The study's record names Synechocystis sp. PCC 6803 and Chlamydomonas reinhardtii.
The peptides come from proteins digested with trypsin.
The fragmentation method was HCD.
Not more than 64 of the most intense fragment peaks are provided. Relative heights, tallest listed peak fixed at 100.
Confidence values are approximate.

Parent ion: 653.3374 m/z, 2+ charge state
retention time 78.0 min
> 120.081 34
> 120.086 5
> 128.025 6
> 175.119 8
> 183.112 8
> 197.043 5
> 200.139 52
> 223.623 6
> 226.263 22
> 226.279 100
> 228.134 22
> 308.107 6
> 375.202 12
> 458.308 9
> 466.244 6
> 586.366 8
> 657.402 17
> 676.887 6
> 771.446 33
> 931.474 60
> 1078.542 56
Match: NLFC[Carbamidomethyl]NAQALVR
Chance of being right: 99%
Modifications: carbamidomethylation on C4
Monoisotopic mass: 1304.6659 Da
Mass error: -4.4 ppm
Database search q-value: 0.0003
Taxon: Chlamydomonas reinhardtii
Neutral mass: 1304.660 Da
Order not shown by the fragments: N1-L2, A8-V10
Fragment assignments: 120.081 imm. F, 175.119 y1, 200.139 a2, 228.134 b2, 308.107 int FC[Carbamidomethyl], 375.202 b3, 458.308 y4, 466.244 y8(2+), 586.366 y5, 657.402 y6, 771.446 y7, 931.474 y8, 1078.542 y9